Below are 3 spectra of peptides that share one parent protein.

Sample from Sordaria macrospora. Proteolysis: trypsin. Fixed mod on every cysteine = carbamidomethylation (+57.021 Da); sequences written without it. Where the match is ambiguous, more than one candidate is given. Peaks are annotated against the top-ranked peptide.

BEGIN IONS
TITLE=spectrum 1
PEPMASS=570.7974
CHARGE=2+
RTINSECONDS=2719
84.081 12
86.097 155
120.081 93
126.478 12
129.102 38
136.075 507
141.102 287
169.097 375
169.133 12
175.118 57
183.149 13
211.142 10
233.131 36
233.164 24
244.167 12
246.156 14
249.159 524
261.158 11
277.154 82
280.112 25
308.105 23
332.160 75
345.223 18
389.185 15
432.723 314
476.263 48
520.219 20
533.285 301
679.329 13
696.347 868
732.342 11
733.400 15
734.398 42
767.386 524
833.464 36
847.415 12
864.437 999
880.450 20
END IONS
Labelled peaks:
86.097	imm L/I
136.075	imm Y
141.102	int(PA-CO)
169.097	int(PA)
175.118	y1
183.149	int(LP-CO)
211.142	int(LP)
246.156	y2
249.159	a2
277.154	b2
332.160	int(PAY)
345.223	y3
432.723	y8^2
476.263	y4
520.219	int(PAYGM)
533.285	y5
696.347	y6
767.386	y7
847.415	y8-NH3
864.437	y8
ID: YLPAYGMVAR
Probability correct: 0.99

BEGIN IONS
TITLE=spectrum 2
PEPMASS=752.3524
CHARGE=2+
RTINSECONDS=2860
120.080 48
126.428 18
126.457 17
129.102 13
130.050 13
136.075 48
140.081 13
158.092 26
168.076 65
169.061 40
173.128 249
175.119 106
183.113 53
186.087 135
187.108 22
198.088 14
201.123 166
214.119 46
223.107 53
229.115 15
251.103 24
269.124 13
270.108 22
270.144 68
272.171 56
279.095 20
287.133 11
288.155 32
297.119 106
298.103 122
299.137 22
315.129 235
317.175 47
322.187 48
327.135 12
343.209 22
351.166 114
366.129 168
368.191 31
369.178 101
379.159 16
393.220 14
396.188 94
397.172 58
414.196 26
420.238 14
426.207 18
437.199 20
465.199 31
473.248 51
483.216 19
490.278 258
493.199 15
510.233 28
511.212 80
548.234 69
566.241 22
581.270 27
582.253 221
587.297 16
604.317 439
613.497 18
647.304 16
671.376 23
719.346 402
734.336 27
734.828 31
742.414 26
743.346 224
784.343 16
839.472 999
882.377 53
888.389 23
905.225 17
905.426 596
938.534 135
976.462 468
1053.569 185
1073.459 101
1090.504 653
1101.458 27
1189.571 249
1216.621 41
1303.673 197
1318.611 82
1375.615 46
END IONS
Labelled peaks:
120.080	imm F
158.092	a2
168.076	b2-H2O
169.061	b2-NH3
175.119	y1
186.087	b2
214.119	int(VN)
287.133	a3
297.119	b3-H2O
298.103	b3-NH3
315.129	b3
322.187	y2
393.220	y3
396.188	b4-H2O
397.172	b4-NH3
414.196	b4
473.248	y4-NH3
490.278	y4
510.233	b5-H2O
511.212	b5-NH3
581.270	b6-H2O
582.253	b6-NH3
587.297	y5-NH3
604.317	y5
719.346	y6
743.346	precursor-H2O^2
882.377	b8-H2O
905.426	y7
976.462	y8
1090.504	y9
1189.571	y10
1318.611	y11
ID: QGEVNAWDNPAFR
Probability correct: 0.99

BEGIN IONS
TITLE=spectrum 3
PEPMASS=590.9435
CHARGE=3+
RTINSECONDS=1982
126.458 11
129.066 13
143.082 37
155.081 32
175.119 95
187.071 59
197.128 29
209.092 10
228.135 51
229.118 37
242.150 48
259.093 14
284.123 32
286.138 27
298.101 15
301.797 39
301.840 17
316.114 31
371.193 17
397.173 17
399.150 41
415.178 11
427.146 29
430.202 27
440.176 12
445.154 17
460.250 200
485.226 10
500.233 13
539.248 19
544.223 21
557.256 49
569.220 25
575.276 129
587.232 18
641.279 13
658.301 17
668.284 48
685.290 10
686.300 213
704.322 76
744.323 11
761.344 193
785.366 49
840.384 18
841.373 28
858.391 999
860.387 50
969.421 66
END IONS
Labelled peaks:
143.082	b2
155.081	int(PG)
175.119	y1
187.071	int(EG)
228.135	int(VQ)
229.118	int(VE)
242.150	b3
259.093	int(EE)
284.123	int(PGE)
286.138	int(GEV)
298.101	int(EEG-H2O)
316.114	int(EEG)
371.193	b4
399.150	int(PGED)
445.154	int(EEGE)
460.250	y4
500.233	b5
539.248	b6-H2O
557.256	b6
575.276	y5
658.301	a7
668.284	b7-H2O
686.300	b7
704.322	y6
744.323	y7-NH3
761.344	y7
785.366	b8
840.384	y8-H2O
841.373	y8-NH3
858.391	y8
969.421	y9-NH3
ID: AAVEEGEVQPGEDGLDR
Probability correct: 0.99

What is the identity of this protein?
Isochorismatase-like domain-containing protein (SMACR_06694, A0A8S8ZKN8).

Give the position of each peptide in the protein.
QGEVNAWDNPAFR (136-148), YLPAYGMVAR (243-252), AAVEEGEVQPGEDGLDR (256-272).

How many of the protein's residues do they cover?
Coverage: 40 of 272 residues, 15%.